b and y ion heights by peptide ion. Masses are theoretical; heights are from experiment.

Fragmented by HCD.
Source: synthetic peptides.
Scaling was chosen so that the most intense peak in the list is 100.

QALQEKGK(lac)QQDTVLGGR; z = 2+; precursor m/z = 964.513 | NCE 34
175.12 17 y1+
200.10 33 b2+
313.19 10 b3+
423.23 15 y8++
441.25 3 b4+
755.40 4 b7+
845.45 6 y8+
955.52 100 b8+
1083.58 29 b9+
1639.86 6 b14+

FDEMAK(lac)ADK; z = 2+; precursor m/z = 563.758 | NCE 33
147.11 38 y1+
262.14 28 y2+
263.10 92 b2+
333.18 51 y3+
392.15 44 b3+
533.29 54 y4+
604.33 87 y5+
735.37 77 y6+
864.41 100 y7+
979.44 99 y8+

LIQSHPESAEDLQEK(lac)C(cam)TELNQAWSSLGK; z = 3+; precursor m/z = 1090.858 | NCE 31
147.11 13 y1+
204.13 71 y2+
227.18 2 b2+
246.14 2 y5++
317.22 33 y3+
355.23 10 b3+
404.25 46 y4+
442.27 1 b4+
446.73 1 b8++
491.28 100 y5+
546.77 2 b10++
552.30 1 y10++
579.32 11 b5+
604.28 22 b11++
616.82 1 y11++
660.83 4 b12++
667.34 3 y12++
677.36 51 y6+
724.85 9 b13++
748.40 35 y7+
789.38 11 b14++
805.42 9 b7+
876.46 27 y8+
889.43 19 b15++
892.45 5 b8+
963.49 7 b9+
990.50 61 y9+
1090.02 1 y18++
1092.53 8 b10+
1103.58 36 y10+
1141.04 1 b19++
1190.06 4 y20++
1198.06 1 b20++
1207.56 30 b11+
1232.63 30 y11+
1233.58 4 y21++
1262.09 1 b21++
1297.61 3 b22++
1298.10 1 y22++
1320.64 29 b12+
1333.67 33 y12+
1390.65 1 b23++
1415.15 4 y24++
1448.70 17 b13+
1577.74 19 b14+
1579.24 1 y27++
1777.86 12 b15+
1950.92 1 y16+

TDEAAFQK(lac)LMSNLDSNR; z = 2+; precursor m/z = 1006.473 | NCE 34
175.12 19 y1+
217.08 32 b2+
289.16 8 y2+
346.12 35 b3+
376.19 70 y3+
417.16 26 b4+
488.20 21 b5+
491.22 21 y4+
604.30 12 y5+
635.27 8 b6+
718.35 20 y6+
763.33 3 b7+
805.38 63 y7+
936.42 93 y8+
963.44 7 b8+
1049.50 100 y9+
1076.53 3 b9+
1249.62 79 y10+
1377.68 62 y11+
1524.75 55 y12+
1595.78 22 y13+
1666.82 4 y14+

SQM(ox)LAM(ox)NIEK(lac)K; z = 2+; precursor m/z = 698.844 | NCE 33
147.11 59 y1+
216.10 100 b2+
347.23 81 y2+
363.13 69 b3+
461.24 3 y7++
476.22 13 b4+
476.27 40 y3+
547.25 9 b5+
589.36 18 y4+
591.30 12 y9++
625.79 3 b10++
703.40 43 y5+
808.33 3 b7+
850.43 59 y6+
921.47 98 y7+
1034.56 62 y8+
1181.59 49 y9+

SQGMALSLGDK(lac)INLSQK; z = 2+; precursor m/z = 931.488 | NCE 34
147.11 27 y1+
216.10 62 b2+
273.12 100 b3+
275.17 9 y2+
362.20 51 y3+
404.16 12 b4+
475.20 14 b5+
475.29 28 y4+
588.28 9 b6+
589.33 86 y5+
675.31 5 b7+
702.41 25 y6+
902.53 23 y7+
1017.56 18 y8+
1074.58 95 y9+
1187.66 41 y10+
1274.70 89 y11+
1387.78 33 y12+
1458.82 31 y13+
1646.88 8 y15+

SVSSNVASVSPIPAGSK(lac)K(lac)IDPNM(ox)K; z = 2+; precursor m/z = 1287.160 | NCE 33
187.11 20 b2+
294.15 16 y2+
505.24 100 y4+
574.28 26 b6+
620.27 38 y5+
733.35 23 y6+
1445.73 79 y12+
1655.87 28 y14+
1742.90 17 y15+

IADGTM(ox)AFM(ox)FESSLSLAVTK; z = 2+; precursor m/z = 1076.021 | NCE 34
147.11 100 y1+
357.18 71 b4+
418.27 94 y4+
458.22 48 b5+
531.35 64 y5+
731.47 73 y7+

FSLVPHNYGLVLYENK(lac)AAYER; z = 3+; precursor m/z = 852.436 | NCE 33
175.12 43 y1+
235.11 9 b2+
304.16 15 y2+
348.19 12 b3+
405.21 3 y6++
447.26 4 b4+
462.23 3 y7++
467.22 35 y3+
508.25 7 b9++
538.26 44 y4+
608.29 4 y9++
609.30 77 y5+
795.41 9 b7+
809.42 33 y6+
923.46 75 y7+
958.48 11 b8+
1015.50 20 b9+
1052.50 77 y8+
1104.56 15 y18++
1128.58 63 b10+
1215.56 100 y9+
1227.65 51 b11+
1328.65 40 y10+
1340.74 22 b12+
1427.72 8 y11+

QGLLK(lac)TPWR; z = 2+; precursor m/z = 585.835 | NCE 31
175.12 36 y1+
186.09 29 b2+
299.17 42 b3+
361.20 8 y2+
380.21 1 y5++
412.26 10 b4+
436.75 8 y6++
458.25 66 y3+
493.30 2 y7++
559.30 100 y4+
713.42 4 b6+
759.41 89 y5+
872.50 64 y6+
985.58 21 y7+
996.55 1 b8+
1042.60 17 y8+